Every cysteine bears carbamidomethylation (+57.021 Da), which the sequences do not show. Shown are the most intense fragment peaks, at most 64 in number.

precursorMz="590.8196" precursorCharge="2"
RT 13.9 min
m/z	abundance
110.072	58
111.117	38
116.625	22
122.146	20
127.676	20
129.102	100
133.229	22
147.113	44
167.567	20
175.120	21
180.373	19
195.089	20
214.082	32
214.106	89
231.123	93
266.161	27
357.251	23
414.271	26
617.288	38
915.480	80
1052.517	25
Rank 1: KHGDLESGPLK - 0.99
PTMs: none | Error: -0.1 ppm | Matched intensity: 43% | Source protein: Protein GrpE (grpE, P9WMT5) | Protein positions: 107-117 | Organism: Mycobacterium tuberculosis | Observed mass: 1179.625 Da | Stretches of unproven order: K1-H2, G3-S7, P9-L10
Marked peaks: imm(H) 110.072 | y1-H2O 129.102 | y1 147.113 | b2 266.161 | y3 357.251 | y4 414.271 | y9 915.480

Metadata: Biological source: Mycobacterium tuberculosis. The sample: material: cells; medium: Middlebrook 7H9 with OADC; extract: whole-cell lysate, in-gel trypsin digest. Enzymatic digestion was performed using trypsin. The peptides were measured on Q Exactive.